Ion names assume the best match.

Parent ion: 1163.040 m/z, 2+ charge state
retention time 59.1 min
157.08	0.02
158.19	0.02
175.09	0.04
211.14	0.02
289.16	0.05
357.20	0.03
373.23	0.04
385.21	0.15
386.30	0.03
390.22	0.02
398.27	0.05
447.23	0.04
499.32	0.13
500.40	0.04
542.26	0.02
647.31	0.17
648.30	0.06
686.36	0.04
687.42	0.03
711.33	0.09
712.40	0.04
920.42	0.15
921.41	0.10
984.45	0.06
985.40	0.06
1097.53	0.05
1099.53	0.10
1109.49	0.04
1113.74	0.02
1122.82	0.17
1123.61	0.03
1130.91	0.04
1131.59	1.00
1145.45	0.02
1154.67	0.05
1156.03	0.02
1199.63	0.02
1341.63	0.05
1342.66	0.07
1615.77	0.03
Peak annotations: [(175.09, "y1 +R"), (289.16, "y3 +GG"), (390.22, "y4 +T"), (711.33, "y7 +SSM(+15.99)"), (984.45, "y10 +TGD"), (1099.53, "y11 +D"), (385.21, "b3 +RVE"), (1341.63, "b11"), (157.08, "y1-H2O"), (373.23, "y4-NH3"), (647.31, "y13-H2O²⁺"), (1109.49, "b9-H2O"), (357.20, "a3"), (386.30, "b3 M+1"), (712.40, "y7 M+1")]
Call: RVEPW(+31.99)NVTLVDTGDSSM(+15.99)TGGR, less likely, 35% / something unlisted, more likely than not, 65%
Observed mass: 2324.065 Da

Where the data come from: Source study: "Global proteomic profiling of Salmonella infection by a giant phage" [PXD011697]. Proteins were proteolysed with trypsin. The instrument in this experiment was Orbitrap Fusion Lumos. The fragment scans are low resolution (about ±0.5 m/z).